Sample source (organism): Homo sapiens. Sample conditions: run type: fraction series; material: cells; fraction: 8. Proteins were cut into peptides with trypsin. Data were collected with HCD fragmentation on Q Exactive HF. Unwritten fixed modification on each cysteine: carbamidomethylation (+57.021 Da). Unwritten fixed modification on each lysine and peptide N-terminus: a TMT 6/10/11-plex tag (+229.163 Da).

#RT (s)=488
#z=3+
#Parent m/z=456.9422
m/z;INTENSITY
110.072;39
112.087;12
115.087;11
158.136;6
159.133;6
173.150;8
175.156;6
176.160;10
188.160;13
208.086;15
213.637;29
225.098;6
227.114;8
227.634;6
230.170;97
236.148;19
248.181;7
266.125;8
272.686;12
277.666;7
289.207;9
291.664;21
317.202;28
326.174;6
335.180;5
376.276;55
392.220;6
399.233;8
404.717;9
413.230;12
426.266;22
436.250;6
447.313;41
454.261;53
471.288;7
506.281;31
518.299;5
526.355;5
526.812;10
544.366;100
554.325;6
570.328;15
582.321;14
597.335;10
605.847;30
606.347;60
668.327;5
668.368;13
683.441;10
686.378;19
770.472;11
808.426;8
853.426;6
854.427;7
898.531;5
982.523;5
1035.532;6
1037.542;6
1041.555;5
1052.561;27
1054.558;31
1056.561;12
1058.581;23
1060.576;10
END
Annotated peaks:
376.276  y1 +K
447.313  y2 +A
544.366  y3 +P
272.686  y3++
526.812  y7++
317.202  b1 +S
454.261  b2 +H
227.634  b2++
582.321  b3 +Q
291.664  b3++
335.180  b4++ +S
413.230  b5++ +R
526.355  y3-H2O
683.441  y4-NH3
770.472  y5-NH3
898.531  y6-NH3
518.299  y7-NH3++
436.250  b2-H2O
326.174  b4-H2O++
808.426  b5-NH3
404.717  b5-NH3++
289.207  a1
426.266  a2
554.325  a3
266.125  int(HQ)
110.072  Imm-H
112.087  Imm-R-NH3
230.170  whole tag
First choice: SHQSRPAK
Match confidence: 99%
PTMs: only the fixed ones
Formula: C53[13C]8H103N17[15N]2O16
Theoretical neutral mass: 1367.8039 Da
Precursor mass error: +0.6 ppm
Explained intensity: 55%
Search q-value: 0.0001
Protein: Transmembrane protein 214 (TMEM214, Q6NUQ4)
Position in protein: 247-254
Order not shown by the fragments: none